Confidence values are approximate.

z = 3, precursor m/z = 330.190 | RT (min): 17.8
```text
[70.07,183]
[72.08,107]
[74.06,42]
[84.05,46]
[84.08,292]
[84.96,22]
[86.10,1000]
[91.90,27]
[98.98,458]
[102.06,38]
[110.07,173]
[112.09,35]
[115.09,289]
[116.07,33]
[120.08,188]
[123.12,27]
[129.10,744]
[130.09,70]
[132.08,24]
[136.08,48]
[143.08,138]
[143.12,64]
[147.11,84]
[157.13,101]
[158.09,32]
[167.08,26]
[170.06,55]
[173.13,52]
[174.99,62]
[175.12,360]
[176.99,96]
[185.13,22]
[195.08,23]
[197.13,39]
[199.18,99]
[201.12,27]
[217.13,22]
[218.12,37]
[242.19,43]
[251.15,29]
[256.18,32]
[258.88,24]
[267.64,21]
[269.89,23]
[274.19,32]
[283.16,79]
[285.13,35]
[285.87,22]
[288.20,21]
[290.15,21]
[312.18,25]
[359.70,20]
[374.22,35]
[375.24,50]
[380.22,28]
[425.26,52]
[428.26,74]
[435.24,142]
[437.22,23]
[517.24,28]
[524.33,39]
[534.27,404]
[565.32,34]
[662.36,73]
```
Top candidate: AAALKPFDR (99%)
Matched intensity: 49%
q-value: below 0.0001
Precursor neutral mass: 987.548 Da
Residues the ladder does not order: A3-L4
Marked peaks: 70.07 = imm P, 84.08 = imm K-NH3, 86.10 = imm L/I, 112.09 = imm R-NH3, 115.09 = a2, 120.08 = imm F, 143.08 = b2, 157.13 = int AL-CO, 158.09 = y1-NH3, 175.12 = y1, 185.13 = int AL, 242.19 = int LK, 267.64 = y4 2+, 290.15 = y2, 437.22 = y3, 517.24 = y4-NH3, 534.27 = y4, 662.36 = y5

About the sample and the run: Proteolysis was carried out with trypsin. Precursors were fragmented using HCD; instrument: Q Exactive HF.